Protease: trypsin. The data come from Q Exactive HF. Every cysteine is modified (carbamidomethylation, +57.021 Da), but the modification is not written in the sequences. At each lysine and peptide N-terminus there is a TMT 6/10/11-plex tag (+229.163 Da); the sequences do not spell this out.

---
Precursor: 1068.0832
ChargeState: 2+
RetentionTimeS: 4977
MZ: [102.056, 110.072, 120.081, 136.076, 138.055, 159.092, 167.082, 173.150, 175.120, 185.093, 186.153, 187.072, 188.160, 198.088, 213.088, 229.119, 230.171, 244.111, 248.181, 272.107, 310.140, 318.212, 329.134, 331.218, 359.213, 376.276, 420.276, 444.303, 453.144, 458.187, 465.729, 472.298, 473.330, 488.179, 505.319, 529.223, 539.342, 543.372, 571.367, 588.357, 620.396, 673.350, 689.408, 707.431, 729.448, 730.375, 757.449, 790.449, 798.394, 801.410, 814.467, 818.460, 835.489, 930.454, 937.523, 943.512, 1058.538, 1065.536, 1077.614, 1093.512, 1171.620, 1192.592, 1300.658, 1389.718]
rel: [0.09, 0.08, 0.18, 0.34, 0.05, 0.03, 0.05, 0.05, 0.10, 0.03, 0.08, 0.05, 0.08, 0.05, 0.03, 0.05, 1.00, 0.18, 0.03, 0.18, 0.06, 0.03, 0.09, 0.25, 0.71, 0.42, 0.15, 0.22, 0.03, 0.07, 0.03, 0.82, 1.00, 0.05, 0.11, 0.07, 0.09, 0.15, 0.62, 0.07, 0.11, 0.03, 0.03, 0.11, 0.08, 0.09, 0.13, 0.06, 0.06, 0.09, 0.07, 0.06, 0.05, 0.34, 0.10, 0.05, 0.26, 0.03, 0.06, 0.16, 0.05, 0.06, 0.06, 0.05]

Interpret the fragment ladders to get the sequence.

With a charge of 2+, the precursor at m/z 1068.0832 amounts to 2134.152 Da as a neutral molecule.

Beginning at water plus a proton (19.018), read the y ions from the C-terminus:
y1 376.276: +357.258 = K(+229.16)
y2 473.330: +97.054 = P
y3 620.396: +147.066 = F
y4 707.431: +87.035 = S
y5 835.489: +128.058 = Q
y7 1077.614: +242.125 = tentatively E + L/I, order unknown
From the last y ion to the intact peptide (MH+): 1057.55 = residues left unassigned

The b series is read from the N-terminus and starts from a proton (1.007):
b1 359.213: +358.206 = E with the terminal +229.16
b2 472.298: +113.085 = L/I
b3 571.367: +99.069 = V
b4 757.449: +186.082 = W
b5 814.467: +57.018 = G
b6 943.512: +129.045 = E
b7 1058.538: +115.026 = D
b8 1171.620: +113.082 = L/I
b9 1300.658: +129.038 = E

With a calculated mass of 2134.135 Da, ELVWGEDLEQSFPK is the matched peptide. Note that the steps do not separate L from I.

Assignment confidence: 99%
What each peak is:
102.056,E immonium
120.081,F immonium
159.092,W immonium
187.072,internal GE
229.119,internal DL
230.171,cleaved tag
331.218,a1+
359.213,b1+
376.276,y1+
444.303,a2+
472.298,b2+
473.330,y2+
488.179,internal WGED
543.372,a3+
571.367,b3+
620.396,y3+
707.431,y4+
729.448,a4+
757.449,b4+
814.467,b5+
818.460,y5-NH3+
835.489,y5+
943.512,b6+
1058.538,b7+
1077.614,y7+
1171.620,b8+
1300.658,b9+